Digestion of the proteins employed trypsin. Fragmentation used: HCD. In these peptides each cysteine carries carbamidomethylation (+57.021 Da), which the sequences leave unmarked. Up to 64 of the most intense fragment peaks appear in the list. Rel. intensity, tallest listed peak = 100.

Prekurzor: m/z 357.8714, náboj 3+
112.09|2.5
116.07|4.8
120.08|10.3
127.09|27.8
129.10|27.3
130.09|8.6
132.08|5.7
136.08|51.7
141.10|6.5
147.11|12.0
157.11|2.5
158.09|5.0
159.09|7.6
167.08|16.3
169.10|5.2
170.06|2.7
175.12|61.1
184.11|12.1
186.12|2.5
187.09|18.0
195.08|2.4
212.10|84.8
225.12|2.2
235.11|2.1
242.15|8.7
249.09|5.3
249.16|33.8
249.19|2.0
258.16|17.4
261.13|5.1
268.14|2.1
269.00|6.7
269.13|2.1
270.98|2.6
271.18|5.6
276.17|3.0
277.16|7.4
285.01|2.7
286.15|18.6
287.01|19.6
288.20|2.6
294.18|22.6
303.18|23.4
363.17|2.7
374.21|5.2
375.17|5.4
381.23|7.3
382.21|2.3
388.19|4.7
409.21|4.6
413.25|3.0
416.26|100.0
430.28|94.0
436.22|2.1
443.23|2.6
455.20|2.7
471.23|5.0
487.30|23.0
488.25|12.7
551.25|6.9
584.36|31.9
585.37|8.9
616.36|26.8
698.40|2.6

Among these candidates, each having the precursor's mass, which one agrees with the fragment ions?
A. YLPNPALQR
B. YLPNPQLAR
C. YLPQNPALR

A, namely YLPNPALQR. Counting the matched b and y ions gives 9 for A, 7 for B and 5 for C.

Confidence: very high, 99%
Fragment matches:
- imm. R-NH3, 112.09
- imm. Y, 136.08
- int(PA-CO), 141.10
- y1-H2O, 157.11
- y1-NH3, 158.09
- int(PA), 169.10
- y1, 175.12
- int(PN-CO), 184.11
- int(PN), 212.10
- int(LQ), 242.15
- a2, 249.16
- b2, 277.16
- y2-NH3, 286.15
- y2, 303.18
- b3, 374.21
- y3, 416.26
- b4-NH3, 471.23
- y4, 487.30
- b4, 488.25
- y5, 584.36
- y6, 698.40